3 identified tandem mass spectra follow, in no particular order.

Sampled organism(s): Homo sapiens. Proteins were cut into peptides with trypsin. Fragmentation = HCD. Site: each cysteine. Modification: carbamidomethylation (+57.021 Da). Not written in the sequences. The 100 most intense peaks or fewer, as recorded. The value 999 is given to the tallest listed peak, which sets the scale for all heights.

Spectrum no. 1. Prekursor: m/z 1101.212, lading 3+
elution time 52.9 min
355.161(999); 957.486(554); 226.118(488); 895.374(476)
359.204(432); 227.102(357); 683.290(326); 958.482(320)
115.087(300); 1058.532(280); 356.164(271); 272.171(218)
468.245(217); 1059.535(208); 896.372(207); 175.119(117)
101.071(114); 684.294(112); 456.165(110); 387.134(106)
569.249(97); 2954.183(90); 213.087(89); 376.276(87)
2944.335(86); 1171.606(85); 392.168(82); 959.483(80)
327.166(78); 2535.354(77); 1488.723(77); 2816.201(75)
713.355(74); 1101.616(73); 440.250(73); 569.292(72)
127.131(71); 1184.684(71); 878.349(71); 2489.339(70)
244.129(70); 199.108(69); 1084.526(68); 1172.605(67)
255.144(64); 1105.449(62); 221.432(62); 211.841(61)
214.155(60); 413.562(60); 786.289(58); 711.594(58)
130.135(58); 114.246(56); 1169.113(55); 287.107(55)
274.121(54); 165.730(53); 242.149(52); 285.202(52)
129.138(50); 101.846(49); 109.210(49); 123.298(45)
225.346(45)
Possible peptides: {"[Carbamyl]-M[Oxidation]QHLNPDPQLIPEQITTDITPECLVSPR": "90%"}
Intensity explained: 63%; Protein's organism: Homo sapiens
Labelled peaks:
- PEQ internal, 355.161
- y8, 957.486
- b7, 895.374
- y3, 359.204
- b5, 683.290
- y8 iso1, 958.482
- y9, 1058.532
- PEQ internal iso1, 356.164
- y2, 272.171
- IPEQ internal, 468.245
- y9 iso1, 1059.535
- b7 iso1, 896.372
- y1, 175.119
- immonium Q, 101.071
- b5 iso1, 684.294
- b3, 456.165
- PEC internal, 387.134
- b4, 569.249
- y10, 1171.606
- b3-CH4SO, 392.168
- y8 iso2, 959.483
- y13, 1488.723
- b12-H2O^2+, 713.355
- PEQIT internal, 569.292
- b7-NH3, 878.349
- y10 iso1, 1172.605
- y2-NH3, 255.144

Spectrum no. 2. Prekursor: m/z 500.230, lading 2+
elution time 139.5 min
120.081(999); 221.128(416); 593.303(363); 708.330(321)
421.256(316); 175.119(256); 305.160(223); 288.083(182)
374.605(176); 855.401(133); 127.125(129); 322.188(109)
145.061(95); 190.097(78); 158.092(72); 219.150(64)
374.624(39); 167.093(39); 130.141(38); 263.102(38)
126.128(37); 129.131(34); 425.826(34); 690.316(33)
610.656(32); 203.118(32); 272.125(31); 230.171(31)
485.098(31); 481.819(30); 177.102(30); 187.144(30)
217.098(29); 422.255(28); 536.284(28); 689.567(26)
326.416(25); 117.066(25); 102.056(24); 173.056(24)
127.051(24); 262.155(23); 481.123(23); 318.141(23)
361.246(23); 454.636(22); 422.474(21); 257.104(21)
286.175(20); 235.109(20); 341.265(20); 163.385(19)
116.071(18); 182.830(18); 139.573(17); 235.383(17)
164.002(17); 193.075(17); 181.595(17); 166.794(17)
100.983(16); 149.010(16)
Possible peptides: {"[Carbamyl]-TFDGDVFR": "99%"}
Intensity explained: 64%
Labelled peaks:
- immonium F, 120.081
- y5, 593.303
- y6, 708.330
- y3, 421.256
- y1, 175.119
- y2-NH3, 305.160
- DGD internal, 288.083
- y7, 855.401
- y2, 322.188
- b1, 145.061
- y1-NH3, 158.092
- FD internal, 263.102
- y6-H2O, 690.316
- GDV internal, 272.125
- y3 iso1, 422.255
- y4, 536.284
- a1, 117.066
- DG internal, 173.056
- FD-CO internal, 235.109

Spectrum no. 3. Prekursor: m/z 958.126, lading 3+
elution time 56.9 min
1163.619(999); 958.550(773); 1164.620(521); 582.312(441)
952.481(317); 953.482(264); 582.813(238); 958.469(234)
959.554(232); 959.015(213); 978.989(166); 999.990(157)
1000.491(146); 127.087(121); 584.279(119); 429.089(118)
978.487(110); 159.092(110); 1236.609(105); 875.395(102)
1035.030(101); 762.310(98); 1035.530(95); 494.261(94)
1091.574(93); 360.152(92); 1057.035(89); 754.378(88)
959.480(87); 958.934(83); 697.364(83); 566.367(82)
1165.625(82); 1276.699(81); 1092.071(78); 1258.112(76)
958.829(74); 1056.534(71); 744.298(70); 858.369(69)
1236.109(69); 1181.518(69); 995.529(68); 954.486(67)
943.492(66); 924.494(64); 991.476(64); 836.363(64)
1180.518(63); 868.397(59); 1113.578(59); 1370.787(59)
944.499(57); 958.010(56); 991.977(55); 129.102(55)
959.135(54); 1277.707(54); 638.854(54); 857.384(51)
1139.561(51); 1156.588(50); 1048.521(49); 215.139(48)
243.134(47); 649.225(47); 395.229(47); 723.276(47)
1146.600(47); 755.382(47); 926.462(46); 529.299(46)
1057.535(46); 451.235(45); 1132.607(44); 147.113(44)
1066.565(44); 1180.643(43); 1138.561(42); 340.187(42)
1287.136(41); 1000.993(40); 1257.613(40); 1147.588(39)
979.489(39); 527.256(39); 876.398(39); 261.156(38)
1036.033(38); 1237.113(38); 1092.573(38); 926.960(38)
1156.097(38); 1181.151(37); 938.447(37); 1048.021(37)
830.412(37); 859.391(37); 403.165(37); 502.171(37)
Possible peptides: {"GSNTCELIFEDCK[Acetyl]IPAANILGHENK": "99%"}
Intensity explained: 38%; Protein's organism: Homo sapiens
Labelled peaks:
- y11, 1163.619
- y11 iso1, 1164.620
- y11^2+, 582.312
- y11^2+ iso1, 582.813
- y5, 584.279
- b8, 875.395
- b7, 762.310
- b4, 360.152
- y6, 697.364
- y11 iso2, 1165.625
- y12, 1276.699
- b7-H2O, 744.298
- b8-NH3, 858.369
- y9, 995.529
- y8, 924.494
- y1-H2O, 129.102
- y12 iso1, 1277.707
- y12^2+, 638.854
- b8-H2O, 857.384
- EL-CO internal, 215.139
- EL internal, 243.134
- b6, 649.225
- y11-NH3, 1146.600
- y1, 147.113
- y10, 1066.565
- y4, 527.256
- b8 iso1, 876.398
- y2, 261.156
- CEL internal, 403.165
- b5-H2O, 502.171